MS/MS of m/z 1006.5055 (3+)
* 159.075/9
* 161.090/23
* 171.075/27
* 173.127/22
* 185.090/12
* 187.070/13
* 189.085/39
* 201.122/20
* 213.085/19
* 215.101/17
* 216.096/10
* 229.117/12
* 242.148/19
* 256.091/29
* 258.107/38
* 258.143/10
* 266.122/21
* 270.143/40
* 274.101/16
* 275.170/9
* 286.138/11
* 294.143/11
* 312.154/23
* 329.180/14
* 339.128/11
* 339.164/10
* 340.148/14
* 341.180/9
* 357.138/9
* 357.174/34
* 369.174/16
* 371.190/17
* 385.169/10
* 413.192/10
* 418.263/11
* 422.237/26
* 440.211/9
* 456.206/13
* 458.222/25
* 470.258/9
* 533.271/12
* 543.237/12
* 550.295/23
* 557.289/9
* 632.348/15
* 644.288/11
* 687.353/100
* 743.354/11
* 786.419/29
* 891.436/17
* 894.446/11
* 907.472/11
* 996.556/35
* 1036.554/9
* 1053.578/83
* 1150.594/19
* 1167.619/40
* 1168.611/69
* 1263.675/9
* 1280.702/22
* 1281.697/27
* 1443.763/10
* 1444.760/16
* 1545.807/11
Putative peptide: STVDASIQEVLDTNTYINGPLVHQFQK
Confidence in the match: fairly confident
Mods: none | Precursor mass error: -6.5 ppm | Matched intensity: 78% | Bond coverage: 11 of 26 | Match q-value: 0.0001 | Protein: DegT/DnrJ/EryC1/StrS aminotransferase (Fjoh_1727, A5FJ51) | Location: 18-44 | Protein's organism: Flavobacterium johnsoniae | Neutral mass: 3016.495 Da | Order taken from the database: S1-T2, V3-T15, P20-L21, Q26-K27
Explained peaks: 687.353 -> y5; 1053.578 -> y9; 270.143 -> b3-H2O; 1167.619 -> y10; 189.085 -> b2; 258.107 -> int. QE; 996.556 -> y8; 357.174 -> int. QEV; 256.091 -> int. DAS-H2O; 786.419 -> y6; 171.075 -> b2-H2O; 1281.697 -> y11+i; 422.237 -> y3; 458.222 -> int. SIQE; 550.295 -> y4; 161.090 -> a2; 173.127 -> int. TV-CO; 1280.702 -> y11; 266.122 -> int. HQ; 201.122 -> int. TV; 1150.594 -> y10-NH3; 242.148 -> int. IQ; 371.190 -> int. IQE; 215.101 -> int. VD; 1444.760 -> y12+i; 274.101 -> int. DAS; 632.348 -> y11-NH3²⁺; 329.180 -> int. SIQ; 187.070 -> int. DA; 456.206 -> b5-H2O; 229.117 -> int. EV; 533.271 -> y4-NH3; 543.237 -> b6-H2O; 286.138 -> int. VDA; 385.169 -> b4-H2O; 1443.763 -> y12; 413.192 -> int. HQF; 339.164 -> int. QEV-H2O; 216.096 -> int. TN; 258.143 -> y2-NH3; 275.170 -> y2; 1036.554 -> y9-NH3; 470.258 -> int. IQEV; 159.075 -> int. AS; 1263.675 -> y11-NH3

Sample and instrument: Sample: Flavobacterium johnsoniae UW101. Experimental condition: strain: UW101; material: soluble fraction; extract: SDS-PAGE gel bands, trypsin digest. The digesting enzyme was trypsin. Analysis was carried out on Orbitrap Fusion Lumos.